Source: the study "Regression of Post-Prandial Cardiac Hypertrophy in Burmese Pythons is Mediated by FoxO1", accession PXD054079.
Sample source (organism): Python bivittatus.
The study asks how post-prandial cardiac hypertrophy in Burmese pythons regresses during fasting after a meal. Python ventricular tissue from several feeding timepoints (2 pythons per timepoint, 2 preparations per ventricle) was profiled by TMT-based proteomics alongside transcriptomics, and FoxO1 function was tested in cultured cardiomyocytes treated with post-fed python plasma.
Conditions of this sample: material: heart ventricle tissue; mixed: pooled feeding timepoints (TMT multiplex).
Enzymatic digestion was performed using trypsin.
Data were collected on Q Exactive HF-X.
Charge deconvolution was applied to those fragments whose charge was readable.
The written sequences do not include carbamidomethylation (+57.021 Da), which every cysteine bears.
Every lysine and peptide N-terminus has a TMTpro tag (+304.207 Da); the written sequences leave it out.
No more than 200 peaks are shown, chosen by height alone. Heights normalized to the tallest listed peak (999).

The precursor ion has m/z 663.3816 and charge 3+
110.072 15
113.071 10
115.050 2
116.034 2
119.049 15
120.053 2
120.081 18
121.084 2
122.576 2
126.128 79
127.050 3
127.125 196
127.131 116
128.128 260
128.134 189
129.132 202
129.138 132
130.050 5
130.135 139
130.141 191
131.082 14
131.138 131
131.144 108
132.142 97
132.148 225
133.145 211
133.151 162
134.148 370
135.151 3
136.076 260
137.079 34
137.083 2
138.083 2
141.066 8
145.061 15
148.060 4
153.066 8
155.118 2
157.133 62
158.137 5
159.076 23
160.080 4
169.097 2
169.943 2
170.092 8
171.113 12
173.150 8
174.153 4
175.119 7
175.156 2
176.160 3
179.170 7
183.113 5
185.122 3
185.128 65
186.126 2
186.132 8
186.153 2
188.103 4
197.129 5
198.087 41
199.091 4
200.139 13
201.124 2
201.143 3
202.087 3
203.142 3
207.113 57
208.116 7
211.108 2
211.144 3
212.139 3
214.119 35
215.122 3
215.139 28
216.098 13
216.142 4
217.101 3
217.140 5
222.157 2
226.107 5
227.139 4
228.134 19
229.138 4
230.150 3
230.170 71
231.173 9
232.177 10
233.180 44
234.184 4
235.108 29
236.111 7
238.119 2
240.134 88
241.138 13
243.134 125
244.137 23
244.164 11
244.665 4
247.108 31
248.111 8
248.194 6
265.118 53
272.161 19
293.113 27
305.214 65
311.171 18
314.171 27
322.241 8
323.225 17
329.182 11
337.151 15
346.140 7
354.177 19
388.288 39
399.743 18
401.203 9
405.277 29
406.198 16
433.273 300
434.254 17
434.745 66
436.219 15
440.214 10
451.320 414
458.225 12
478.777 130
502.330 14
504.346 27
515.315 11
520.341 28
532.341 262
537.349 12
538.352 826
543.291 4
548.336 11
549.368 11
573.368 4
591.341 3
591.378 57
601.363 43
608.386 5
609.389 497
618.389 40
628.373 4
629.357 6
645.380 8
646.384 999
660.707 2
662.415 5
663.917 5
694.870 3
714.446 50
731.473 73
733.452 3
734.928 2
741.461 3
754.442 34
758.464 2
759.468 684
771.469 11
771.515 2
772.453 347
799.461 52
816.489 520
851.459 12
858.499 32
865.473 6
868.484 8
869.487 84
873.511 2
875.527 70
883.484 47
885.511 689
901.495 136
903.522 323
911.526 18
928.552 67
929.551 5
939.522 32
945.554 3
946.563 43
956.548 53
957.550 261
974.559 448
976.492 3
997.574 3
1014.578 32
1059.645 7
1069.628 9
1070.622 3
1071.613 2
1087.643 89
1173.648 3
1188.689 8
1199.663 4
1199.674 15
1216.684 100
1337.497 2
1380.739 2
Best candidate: QVNLGSALEYASK, 0.99
Modifications: only the fixed ones; Monoisotopic mass: 1987.1235 Da; Intensity explained: 87%; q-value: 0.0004; From protein: Collagen alpha-3(VI) chain isoform X1 (COL6A3, A0A9F5IM57); Species: Python bivittatus
Assignments: 451.320: y1, 538.352: y2, 609.389: y3, 772.453: y4, 901.495: y5, 1014.578: y6, 433.273: b1, 532.341: b2, 646.384: b3, 759.468: b4, 816.489: b5, 903.522: b6, 974.559: b7, 1087.643: b8, 1216.684: b9, 520.341: y2-H2O, 591.378: y3-H2O, 754.442: y4-H2O, 883.484: y5-H2O, 515.315: b2-NH3, 628.373: b3-H2O, 629.357: b3-NH3, 741.461: b4-H2O, 799.461: b5-NH3, 885.511: b6-H2O, 956.548: b7-H2O, 1069.628: b8-H2O, 1199.663: b9-NH3, 405.277: a1, 504.346: a2, 618.389: a3, 731.473: a4, 875.527: a6, 946.563: a7, 1059.645: a8, 1188.689: a9, 127.050: int GS-H2O, 131.082: int SA-CO, 141.066: int SA-H2O, 145.061: int GS, 157.133: int AL-CO, 159.076: int SA, 171.113: int LG, 185.128: int AL, 198.087: int GSA-H2O, 200.139: int NL-CO, 207.113: int YA-CO, 214.119: int VN, 215.139: int LE-CO, 216.098: int GSA, 228.134: int NL, 235.108: int YA, 243.134: int LE, 265.118: int EY-CO, 272.161: int SAL, 293.113: int EY, 314.171: int ALE, 329.182: int LGSA, 401.203: int SALE, 406.198: int LEY, 136.076: imm Y, 305.214: tag ion, 126.128: reporter, 127.125: reporter, 127.131: reporter, 128.128: reporter, 128.134: reporter, 129.132: reporter, 129.138: reporter, 130.135: reporter, 130.141: reporter, 131.138: reporter, 131.144: reporter, 132.142: reporter, 132.148: reporter, 133.145: reporter, 133.151: reporter, 134.148: reporter, 135.151: reporter, 137.079: imm Y 13C, 138.083: imm Y 13C2, 158.137: int AL-CO 13C, 160.080: int SA 13C, 186.132: int AL 13C, 199.091: int GSA-H2O 13C, 201.143: int NL-CO 13C, 208.116: int YA-CO 13C, 215.122: int VN 13C, 216.142: int LE-CO 13C, 217.101: int GSA 13C, 229.138: int NL 13C, 236.111: int YA 13C, 244.137: int LE 13C